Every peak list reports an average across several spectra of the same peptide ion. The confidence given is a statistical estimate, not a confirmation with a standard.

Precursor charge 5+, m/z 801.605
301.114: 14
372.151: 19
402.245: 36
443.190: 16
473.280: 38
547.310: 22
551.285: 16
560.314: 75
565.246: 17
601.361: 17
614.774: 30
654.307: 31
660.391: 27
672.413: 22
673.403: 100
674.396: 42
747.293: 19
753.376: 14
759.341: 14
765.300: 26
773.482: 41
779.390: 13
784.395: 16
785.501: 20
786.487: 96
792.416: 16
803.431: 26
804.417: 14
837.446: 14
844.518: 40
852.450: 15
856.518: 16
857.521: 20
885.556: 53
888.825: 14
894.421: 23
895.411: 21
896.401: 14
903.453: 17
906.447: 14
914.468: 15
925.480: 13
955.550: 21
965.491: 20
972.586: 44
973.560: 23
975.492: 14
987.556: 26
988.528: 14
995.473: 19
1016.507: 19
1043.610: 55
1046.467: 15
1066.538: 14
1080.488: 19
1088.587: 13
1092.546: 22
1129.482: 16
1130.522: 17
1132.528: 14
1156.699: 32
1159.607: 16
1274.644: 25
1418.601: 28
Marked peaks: y5 at 551.29, y7 at 779.39, y8 at 894.42, y9 at 965.49, y10 at 1080.49, y16(2+) at 903.45, y22(3+) at 837.45, y27(3+) at 1016.51, y29(3+) at 1092.55, b24(3+) at 888.83, b26(3+) at 975.49, y20-18(2+) at 1132.53, y8 isotope at 895.41, y8 2nd isotope at 896.40
Candidates, best first:
- SAEQSLIN(deam)LATDHLDLLLIHRPDPLM(ox)DADEVADAFK - high, 90%
Formula: C175H279N45O60S | Backbone bonds with an ion: 10 of 35 | Residues the ladder does not order: S1-I7, N8-L9, A10-L14, D15-H20, R21-P24, L25-M26, E30-V31, A32-K36

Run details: The sample was sourced from Escherichia coli. Fragmentation was done with HCD.